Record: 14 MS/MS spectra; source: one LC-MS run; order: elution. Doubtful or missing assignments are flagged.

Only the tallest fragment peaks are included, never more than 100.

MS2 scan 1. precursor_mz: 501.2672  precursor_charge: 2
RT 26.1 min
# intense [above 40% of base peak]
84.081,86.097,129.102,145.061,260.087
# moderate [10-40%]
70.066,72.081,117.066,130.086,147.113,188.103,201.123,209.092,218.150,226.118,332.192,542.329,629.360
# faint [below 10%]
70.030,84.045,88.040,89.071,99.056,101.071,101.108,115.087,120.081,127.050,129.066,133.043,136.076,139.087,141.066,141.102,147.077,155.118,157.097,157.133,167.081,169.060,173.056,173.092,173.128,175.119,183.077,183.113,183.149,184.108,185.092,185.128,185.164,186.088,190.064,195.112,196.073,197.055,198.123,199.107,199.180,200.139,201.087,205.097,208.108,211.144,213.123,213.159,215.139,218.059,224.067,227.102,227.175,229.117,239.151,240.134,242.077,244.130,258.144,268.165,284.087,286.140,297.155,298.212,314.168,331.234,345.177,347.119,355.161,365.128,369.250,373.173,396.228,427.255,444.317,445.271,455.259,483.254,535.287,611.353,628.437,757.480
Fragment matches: 70.066 imm. P | 84.045 imm. Q-NH3 | 84.081 imm. K-NH3 | 86.097 imm. L/I | 88.040 imm. D | 101.071 imm. Q | 101.108 imm. K | 117.066 a2 | 127.050 b2-H2O | 129.102 y1-H2O | 130.086 y1-NH3 | 145.061 b2 | 147.113 y1 | 157.097 int SP-CO | 167.081 int SP-H2O | 173.056 int GD | 173.128 int LS-CO | 183.113 int LS-H2O | 183.149 int PL-CO | 185.092 int SP | 186.088 int GQ | 201.123 int LS | 211.144 int PL | 229.117 int DL | 242.077 b3-H2O | 258.144 y2-NH3 | 260.087 b3 | 268.165 int PLG | 286.140 int GDL | 332.192 y3 | 345.177 a4 | 355.161 b4-H2O | 373.173 b4 | 542.329 y5 | 611.353 y6-H2O | 629.360 y6
Possible identities:
  SGDLSPLGQK [99%]
Modifications: none | Intensity explained: 71% | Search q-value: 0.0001
Looks chimeric with: DKEAILLAK (2+, m/z 500.81): 218.150 y2 | 244.130 b2 | 331.234 y3 | 444.317 y4 | 628.437 y6 | 757.480 y7

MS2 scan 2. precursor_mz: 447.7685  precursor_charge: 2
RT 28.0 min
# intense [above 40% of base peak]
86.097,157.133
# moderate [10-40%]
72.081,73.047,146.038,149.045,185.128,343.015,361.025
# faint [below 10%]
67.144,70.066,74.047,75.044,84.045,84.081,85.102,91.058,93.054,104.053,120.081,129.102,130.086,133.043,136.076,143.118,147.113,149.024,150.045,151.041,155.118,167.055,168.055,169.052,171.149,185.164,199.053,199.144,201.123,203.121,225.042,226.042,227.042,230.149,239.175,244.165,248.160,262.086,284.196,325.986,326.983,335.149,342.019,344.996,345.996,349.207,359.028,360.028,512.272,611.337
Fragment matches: 72.081 imm. V | 84.081 imm. K-NH3 | 86.097 imm. L/I | 129.102 y1-H2O | 130.086 y1-NH3 | 136.076 imm. Y | 147.113 y1 | 157.133 a2 | 171.149 int VV-CO | 185.128 b2 | 199.144 int VV | 230.149 y2-H2O | 248.160 y2 | 284.196 b3 | 349.207 y3 | 512.272 y4 | 611.337 y5
Possible identities:
  ALVVYTTK [99%]
Modifications: none | Intensity explained: 61% | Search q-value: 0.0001

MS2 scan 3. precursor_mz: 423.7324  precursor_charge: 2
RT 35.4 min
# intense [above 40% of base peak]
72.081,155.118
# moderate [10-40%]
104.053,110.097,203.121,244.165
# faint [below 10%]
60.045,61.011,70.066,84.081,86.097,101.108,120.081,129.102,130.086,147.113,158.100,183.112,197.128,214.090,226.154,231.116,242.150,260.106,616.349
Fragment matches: 70.066 imm. P | 72.081 imm. V | 84.081 imm. K-NH3 | 86.097 imm. L/I | 101.108 imm. K | 104.053 imm. M | 129.102 y1-H2O | 130.086 y1-NH3 | 147.113 y1 | 203.121 a2 | 226.154 y2-H2O | 231.116 b2 | 242.150 int GAL | 244.165 y2 | 260.106 int MGA | 616.349 y6
Possible identities:
  VMGALMPK [90%]
Modifications: none | Intensity explained: 61% | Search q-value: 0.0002

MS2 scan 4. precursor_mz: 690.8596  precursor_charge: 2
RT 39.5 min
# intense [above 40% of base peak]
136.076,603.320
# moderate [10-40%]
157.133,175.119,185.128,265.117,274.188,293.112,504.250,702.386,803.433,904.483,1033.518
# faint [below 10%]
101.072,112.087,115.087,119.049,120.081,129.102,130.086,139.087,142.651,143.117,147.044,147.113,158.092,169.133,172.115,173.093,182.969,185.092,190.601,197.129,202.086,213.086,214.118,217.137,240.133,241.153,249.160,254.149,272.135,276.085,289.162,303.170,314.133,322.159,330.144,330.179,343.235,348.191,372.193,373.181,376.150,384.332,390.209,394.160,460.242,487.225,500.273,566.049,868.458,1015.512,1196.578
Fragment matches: 112.087 imm. R-NH3 | 136.076 imm. Y | 157.133 a2 | 158.092 y1-NH3 | 175.119 y1 | 185.128 b2 | 214.118 int VN | 265.117 int YE-CO | 272.135 y3-NH3 | 289.162 y3 | 293.112 int YE | 330.179 b3-H2O | 348.191 b3 | 372.193 y4-H2O | 373.181 y4-NH3 | 376.150 int YET-H2O | 390.209 y4 | 394.160 int YET | 487.225 y5-NH3 | 504.250 y5 | 603.320 y6 | 702.386 y7 | 803.433 y8 | 904.483 y9 | 1015.512 y10-H2O | 1033.518 y10 | 1196.578 y11
Possible identities:
  ALYETTVVNTGGR [99%]
Modifications: none | Intensity explained: 76% | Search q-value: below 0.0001

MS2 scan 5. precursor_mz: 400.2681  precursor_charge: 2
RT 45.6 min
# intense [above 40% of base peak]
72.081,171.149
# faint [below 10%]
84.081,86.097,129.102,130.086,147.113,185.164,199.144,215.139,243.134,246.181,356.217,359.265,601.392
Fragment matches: 72.081 imm. V | 84.081 imm. K-NH3 | 86.097 imm. L/I | 129.102 y1-H2O | 130.086 y1-NH3 | 147.113 y1 | 171.149 a2 | 199.144 b2 | 215.139 int IE-CO | 243.134 int IE | 246.181 y2 | 356.217 int IEL | 359.265 y3 | 601.392 y5
Possible identities:
  VVIELVK [98%]
Modifications: none | Intensity explained: 99% | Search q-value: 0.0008

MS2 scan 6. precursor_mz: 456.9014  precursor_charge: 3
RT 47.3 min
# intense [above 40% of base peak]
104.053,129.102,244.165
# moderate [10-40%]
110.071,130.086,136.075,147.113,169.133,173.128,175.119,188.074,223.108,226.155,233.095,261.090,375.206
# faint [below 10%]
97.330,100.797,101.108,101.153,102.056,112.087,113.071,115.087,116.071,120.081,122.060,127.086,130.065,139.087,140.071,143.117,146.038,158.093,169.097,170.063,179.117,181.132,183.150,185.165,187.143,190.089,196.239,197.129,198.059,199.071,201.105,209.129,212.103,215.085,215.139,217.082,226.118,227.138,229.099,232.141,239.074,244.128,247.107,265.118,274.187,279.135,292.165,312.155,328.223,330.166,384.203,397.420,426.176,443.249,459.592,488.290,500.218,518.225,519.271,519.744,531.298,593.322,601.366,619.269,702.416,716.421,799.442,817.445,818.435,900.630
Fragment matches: 101.108 imm. K | 102.056 imm. E | 104.053 imm. M | 129.102 y1-H2O | 130.086 y1-NH3 | 136.075 imm. Y | 147.113 y1 | 187.143 int TL-CO | 197.129 int TL-H2O | 199.071 int DT-H2O | 201.105 int MP-CO | 215.139 int TL | 217.082 int DT | 226.155 y2-H2O | 227.138 y2-NH3 | 229.099 int MP | 233.095 a2 | 244.128 int KD | 244.165 y2 | 261.090 b2 | 292.165 int YK | 312.155 int DTL-H2O | 328.223 int TLL | 330.166 int DTL | 375.206 y3 | 443.249 int DTLL | 488.290 y4 | 702.416 y6 | 799.442 y7-H2O | 817.445 y7
Possible identities:
  MEYKDTLLMPK [99%]
Modifications: none | Intensity explained: 67% | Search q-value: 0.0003

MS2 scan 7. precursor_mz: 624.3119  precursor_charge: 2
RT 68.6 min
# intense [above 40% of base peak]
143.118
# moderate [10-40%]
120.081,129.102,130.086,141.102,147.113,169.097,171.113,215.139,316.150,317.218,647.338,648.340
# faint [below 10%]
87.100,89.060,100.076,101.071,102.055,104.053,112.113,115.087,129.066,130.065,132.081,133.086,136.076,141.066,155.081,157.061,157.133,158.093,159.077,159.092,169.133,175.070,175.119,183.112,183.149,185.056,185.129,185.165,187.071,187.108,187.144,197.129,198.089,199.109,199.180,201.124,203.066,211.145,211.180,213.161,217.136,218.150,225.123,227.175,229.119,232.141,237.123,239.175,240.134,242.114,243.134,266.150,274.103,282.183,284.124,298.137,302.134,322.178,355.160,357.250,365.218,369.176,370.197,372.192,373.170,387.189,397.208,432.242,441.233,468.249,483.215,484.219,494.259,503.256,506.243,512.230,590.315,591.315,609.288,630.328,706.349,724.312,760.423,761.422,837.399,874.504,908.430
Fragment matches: 102.055 a1 | 120.081 imm. F | 129.102 y1-H2O | 130.086 y1-NH3 | 147.113 y1 | 201.124 y2-NH3 | 215.139 a2 | 218.150 y2 | 225.123 b2-H2O | 243.134 b2 | 322.178 b3-H2O | 365.218 y3 | 494.259 y4 | 609.288 y5 | 724.312 y6 | 837.399 y7 | 908.430 y8
Possible identities:
  ELPALDDEFAK [99%]
Modifications: none | Intensity explained: 23% | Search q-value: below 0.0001
Looks chimeric with: AVSDLLGSADGLK (2+, m/z 623.34): 171.113 b2 | 317.218 y3 | 373.170 b4 | 432.242 y4 | 590.315 y6 | 647.338 y7 | 760.423 y8

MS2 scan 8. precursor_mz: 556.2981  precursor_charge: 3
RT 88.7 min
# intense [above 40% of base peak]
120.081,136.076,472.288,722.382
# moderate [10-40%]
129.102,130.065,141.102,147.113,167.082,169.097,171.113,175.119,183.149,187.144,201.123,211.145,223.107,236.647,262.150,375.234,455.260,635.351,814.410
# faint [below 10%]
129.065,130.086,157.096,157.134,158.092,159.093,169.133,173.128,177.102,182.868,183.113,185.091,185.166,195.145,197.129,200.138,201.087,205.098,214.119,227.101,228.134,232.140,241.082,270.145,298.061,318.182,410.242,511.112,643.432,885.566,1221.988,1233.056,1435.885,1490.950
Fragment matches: 120.081 imm. F | 136.076 imm. Y | 158.092 y1-NH3 | 171.113 b2 | 173.128 int IS-CO | 175.119 y1 | 177.102 int GF-CO | 183.113 int IS-H2O | 183.149 int PL-CO | 201.087 int AE | 201.123 int IS | 205.098 int GF | 211.145 int PL | 214.119 int VN | 228.134 y4-NH3 2+ | 236.647 y4 2+ | 262.150 y2 | 318.182 b3 | 375.234 y3 | 455.260 y4-NH3 | 472.288 y4 | 635.351 y5 | 722.382 y6 | 814.410 b8-H2O
Possible identities:
  IGFVNAETISYPLSR [99%]
Modifications: none | Intensity explained: 68% | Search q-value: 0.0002

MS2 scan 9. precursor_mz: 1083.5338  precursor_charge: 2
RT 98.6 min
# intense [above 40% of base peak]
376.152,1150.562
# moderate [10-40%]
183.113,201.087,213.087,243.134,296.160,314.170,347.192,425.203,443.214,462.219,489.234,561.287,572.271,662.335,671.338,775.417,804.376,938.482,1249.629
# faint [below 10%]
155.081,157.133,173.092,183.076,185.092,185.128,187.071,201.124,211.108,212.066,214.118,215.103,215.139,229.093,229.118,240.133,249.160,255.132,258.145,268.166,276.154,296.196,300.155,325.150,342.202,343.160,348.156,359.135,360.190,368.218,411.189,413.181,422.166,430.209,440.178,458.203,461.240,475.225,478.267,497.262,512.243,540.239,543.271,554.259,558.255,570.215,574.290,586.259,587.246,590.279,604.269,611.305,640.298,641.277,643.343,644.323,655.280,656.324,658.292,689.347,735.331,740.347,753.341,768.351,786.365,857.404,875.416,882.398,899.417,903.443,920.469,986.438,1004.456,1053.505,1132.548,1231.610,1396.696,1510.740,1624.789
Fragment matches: 157.133 int AL-CO | 173.092 a2 | 183.076 b2-H2O | 183.113 int TV-H2O | 185.092 int PD-CO | 185.128 int AL | 187.071 int DA | 201.087 b2 | 201.124 int TV | 211.108 int EV-H2O | 213.087 int PD | 214.118 int VN | 215.103 int VD | 215.139 int LT | 229.093 int NN | 229.118 int EV | 243.134 int LE | 258.145 y2-H2O | 276.154 y2 | 296.160 b3-H2O | 314.170 b3 | 325.150 int EVN-H2O | 342.202 int LEV | 343.160 int EVN | 347.192 y3 | 376.152 int PDY | 425.203 b4-H2O | 443.214 b4 | 462.219 y4 | 475.225 int VNNF | 489.234 int PDYL | 543.271 y5-H2O | 561.287 y5 | 590.279 int PDYLT | 644.323 y6-H2O | 656.324 b6 | 662.335 y6 | 689.347 int PDYLTV | 753.341 b7-NH3 | 775.417 y7 | 804.376 y14-NH3 2+ | 899.417 b8-H2O | 920.469 y8-H2O | 938.482 y8 | 1053.505 y9 | 1132.548 y10-H2O | 1150.562 y10 | 1231.610 y11-H2O | 1249.629 y11 | 1396.696 y12 | 1510.740 y13 | 1624.789 y14
Possible identities:
  EALEVNNFVPDYLTVDAEK [99%]
Modifications: none | Intensity explained: 72% | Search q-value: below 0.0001

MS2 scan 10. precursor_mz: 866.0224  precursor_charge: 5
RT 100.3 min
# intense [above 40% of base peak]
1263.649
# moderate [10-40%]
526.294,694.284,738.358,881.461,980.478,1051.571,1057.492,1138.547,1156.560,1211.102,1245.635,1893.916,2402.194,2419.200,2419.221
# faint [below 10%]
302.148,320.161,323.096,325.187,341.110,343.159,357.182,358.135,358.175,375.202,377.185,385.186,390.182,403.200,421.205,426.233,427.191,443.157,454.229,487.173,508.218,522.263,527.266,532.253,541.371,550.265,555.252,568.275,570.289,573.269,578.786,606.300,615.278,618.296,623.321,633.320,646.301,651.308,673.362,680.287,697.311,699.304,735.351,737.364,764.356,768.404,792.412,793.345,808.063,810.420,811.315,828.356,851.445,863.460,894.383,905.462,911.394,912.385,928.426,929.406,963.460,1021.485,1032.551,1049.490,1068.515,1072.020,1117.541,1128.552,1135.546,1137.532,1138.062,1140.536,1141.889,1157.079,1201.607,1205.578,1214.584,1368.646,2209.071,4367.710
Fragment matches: 302.148 b3-H2O | 320.161 b3 | 325.187 int PLN | 343.159 int IDN | 358.135 int DNQ | 375.202 int QFV | 403.200 b4-H2O | 421.205 b4 | 454.229 int PLNE | 526.294 y4 | 550.265 b5-H2O | 568.275 b5 | 623.321 y11-H2O 2+ | 651.308 b6-H2O | 673.362 y5 | 697.311 int PLNENE | 792.412 y6-H2O | 810.420 y6 | 863.460 y7-H2O | 881.461 y7 | 1051.571 y9 | 1201.607 y21-NH3 2+ | 1245.635 y11-H2O | 1263.649 y11 | 2209.071 y19 | 2402.194 y21-NH3 | 2419.200 y21
Possible identities:
  TFATFTTNYGSIDNQFVPLNENEMTKVPDGIAHFLEHK [90%]
Modifications: none | Intensity explained: 46% | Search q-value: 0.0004

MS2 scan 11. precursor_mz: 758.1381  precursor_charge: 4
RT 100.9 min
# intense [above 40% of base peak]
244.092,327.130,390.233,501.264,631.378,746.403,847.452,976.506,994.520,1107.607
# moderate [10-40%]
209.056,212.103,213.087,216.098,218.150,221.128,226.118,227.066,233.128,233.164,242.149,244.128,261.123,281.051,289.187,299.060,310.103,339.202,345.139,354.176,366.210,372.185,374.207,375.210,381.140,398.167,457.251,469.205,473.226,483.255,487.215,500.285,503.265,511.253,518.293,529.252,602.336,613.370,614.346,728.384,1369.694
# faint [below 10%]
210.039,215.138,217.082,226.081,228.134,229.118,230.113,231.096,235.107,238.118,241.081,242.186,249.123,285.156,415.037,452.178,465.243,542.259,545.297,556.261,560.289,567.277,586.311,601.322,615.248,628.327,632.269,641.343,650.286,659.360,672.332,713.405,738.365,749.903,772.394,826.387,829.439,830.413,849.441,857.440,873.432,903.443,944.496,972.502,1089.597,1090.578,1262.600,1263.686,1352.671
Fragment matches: 212.103 int QT-H2O | 213.087 int TE-H2O | 215.138 int TL | 216.098 a2 | 217.082 int TD | 218.150 y2 | 221.128 int FT-CO | 226.081 b2-H2O | 226.118 int TAA-H2O | 227.066 b2-NH3 | 229.118 int DI | 230.113 int QT | 231.096 int TE | 235.107 int AY | 242.149 int IQ | 242.186 int LK | 244.092 b2 | 244.128 int TAA | 249.123 int FT | 285.156 int QGV | 289.187 y3 | 327.130 b3-H2O | 345.139 b3 | 372.185 int QTAA | 390.233 y4 | 398.167 b4-H2O | 469.205 b5-H2O | 473.226 int LTEE | 487.215 b5 | 500.285 y5-H2O | 501.264 y5-NH3 | 518.293 y5 | 545.297 y10-H2O 2+ | 613.370 y6-H2O | 614.346 y6-NH3 | 631.378 y6 | 632.269 b6-H2O | 746.403 y7 | 829.439 y8-H2O | 847.452 y8 | 976.506 y9-H2O | 994.520 y9 | 1089.597 y10-H2O | 1090.578 y10-NH3 | 1107.607 y10 | 1263.686 y12
Possible identities:
  DQTAAYSTLTEELKSQGVIFTDIQTAAK [99%]
Modifications: none | Intensity explained: 68% | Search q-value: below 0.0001

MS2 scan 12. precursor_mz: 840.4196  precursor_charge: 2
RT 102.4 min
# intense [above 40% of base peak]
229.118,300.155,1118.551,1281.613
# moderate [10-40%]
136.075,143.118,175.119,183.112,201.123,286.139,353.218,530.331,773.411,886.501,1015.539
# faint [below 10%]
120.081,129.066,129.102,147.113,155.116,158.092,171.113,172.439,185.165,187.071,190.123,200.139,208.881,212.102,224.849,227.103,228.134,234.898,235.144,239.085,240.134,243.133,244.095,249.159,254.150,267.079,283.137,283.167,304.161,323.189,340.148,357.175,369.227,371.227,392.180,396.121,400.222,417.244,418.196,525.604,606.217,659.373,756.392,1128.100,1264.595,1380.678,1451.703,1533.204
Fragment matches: 136.075 imm. Y | 143.118 int AV-CO | 158.092 y1-NH3 | 171.113 int AV | 175.119 y1 | 187.071 int DA | 200.139 int LN-CO | 201.123 a2 | 228.134 int LN | 229.118 b2 | 239.085 int YC-CO | 243.133 int EL | 267.079 int YC | 286.139 int DAV | 300.155 b3 | 304.161 y2 | 357.175 int ELN | 396.121 int YCE | 400.222 y3-NH3 | 417.244 y3 | 530.331 y4 | 659.373 y5 | 756.392 y6-NH3 | 773.411 y6 | 886.501 y7 | 1015.539 y8 | 1118.551 y9 | 1264.595 y10-NH3 | 1281.613 y10 | 1380.678 y11 | 1451.703 y12
Possible identities:
  LDAVYCELNELLER [99%]
Modifications: none | Intensity explained: 80% | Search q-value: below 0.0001

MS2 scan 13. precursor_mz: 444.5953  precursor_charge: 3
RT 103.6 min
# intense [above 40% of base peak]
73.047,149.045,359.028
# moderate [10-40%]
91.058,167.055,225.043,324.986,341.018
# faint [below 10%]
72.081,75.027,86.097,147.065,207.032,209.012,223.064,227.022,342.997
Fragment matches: 72.081 imm. V | 86.097 imm. L/I
Possible identities:
  STLIMLVSALAGR [60%]

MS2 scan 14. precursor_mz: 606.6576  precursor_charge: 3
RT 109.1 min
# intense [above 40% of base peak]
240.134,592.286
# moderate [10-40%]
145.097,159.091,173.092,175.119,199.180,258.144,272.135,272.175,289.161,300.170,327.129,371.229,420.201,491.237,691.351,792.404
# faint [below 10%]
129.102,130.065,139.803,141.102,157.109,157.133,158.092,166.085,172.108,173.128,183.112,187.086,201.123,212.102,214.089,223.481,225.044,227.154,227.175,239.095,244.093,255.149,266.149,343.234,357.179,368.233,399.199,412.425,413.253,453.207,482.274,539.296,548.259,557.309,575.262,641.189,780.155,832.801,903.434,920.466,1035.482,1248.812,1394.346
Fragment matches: 145.097 int TA-CO | 157.109 y1-H2O | 158.092 y1-NH3 | 159.091 imm. W | 173.092 int TA | 173.128 int SL-CO | 175.119 y1 | 183.112 int SL-H2O | 199.180 int LL-CO | 201.123 int SL | 227.175 int LL | 240.134 b3-H2O | 244.093 int DQ | 258.144 b3 | 272.135 y3-NH3 | 272.175 int LW-CO | 289.161 y3 | 300.170 int LW | 343.234 a4 | 357.179 int LDQ | 371.229 b4 | 413.253 int LLW | 420.201 y4 | 491.237 y5 | 539.296 b5-H2O | 557.309 b5 | 575.262 y6-NH3 | 592.286 y6 | 691.351 y7 | 792.404 y8 | 903.434 y9-NH3 | 920.466 y9 | 1035.482 y10
Possible identities:
  GSLLWLLDQTVTAMGGR [99%]
Modifications: none | Intensity explained: 80% | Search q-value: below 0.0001

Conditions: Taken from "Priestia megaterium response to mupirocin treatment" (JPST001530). organism=Priestia megaterium NBRC 15308 = ATCC 14581. The sample: strain: NBRC 15308 (ATCC 14581). Digestion was done with trypsin. Acquisition instrument: Q Exactive.